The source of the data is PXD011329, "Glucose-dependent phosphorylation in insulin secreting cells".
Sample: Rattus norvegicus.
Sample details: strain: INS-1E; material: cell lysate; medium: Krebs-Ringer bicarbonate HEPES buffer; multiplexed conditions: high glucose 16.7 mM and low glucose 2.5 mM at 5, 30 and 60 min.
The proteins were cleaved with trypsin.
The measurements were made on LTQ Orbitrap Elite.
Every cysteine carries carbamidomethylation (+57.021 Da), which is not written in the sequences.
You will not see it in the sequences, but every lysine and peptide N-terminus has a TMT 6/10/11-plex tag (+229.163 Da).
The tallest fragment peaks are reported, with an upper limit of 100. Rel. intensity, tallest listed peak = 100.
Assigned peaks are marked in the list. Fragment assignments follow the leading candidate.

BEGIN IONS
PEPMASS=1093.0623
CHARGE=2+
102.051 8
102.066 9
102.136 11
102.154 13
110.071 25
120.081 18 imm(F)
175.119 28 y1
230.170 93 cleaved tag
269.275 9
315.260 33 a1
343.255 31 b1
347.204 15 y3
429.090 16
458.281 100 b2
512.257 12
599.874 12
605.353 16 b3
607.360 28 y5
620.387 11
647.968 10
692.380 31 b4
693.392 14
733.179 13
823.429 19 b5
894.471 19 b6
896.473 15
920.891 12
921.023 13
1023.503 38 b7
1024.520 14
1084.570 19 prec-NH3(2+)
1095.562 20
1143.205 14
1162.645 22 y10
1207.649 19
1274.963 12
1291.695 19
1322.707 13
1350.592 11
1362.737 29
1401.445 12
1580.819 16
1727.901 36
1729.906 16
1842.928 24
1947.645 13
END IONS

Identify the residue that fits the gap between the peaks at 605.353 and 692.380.
The two peaks differ by 87.027; this matches serine (S), residue mass 87.032.

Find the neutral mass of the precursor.
The expression (m/z − 1.00728) × 2 evaluates to 2184.110 Da.

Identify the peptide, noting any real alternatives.
LDFSMAEALNQEFLATR (very high, 99%)

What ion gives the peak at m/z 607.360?
The m/z 607.360 peak is y5, meaning the last 5 residues (FLATR), charge 1+.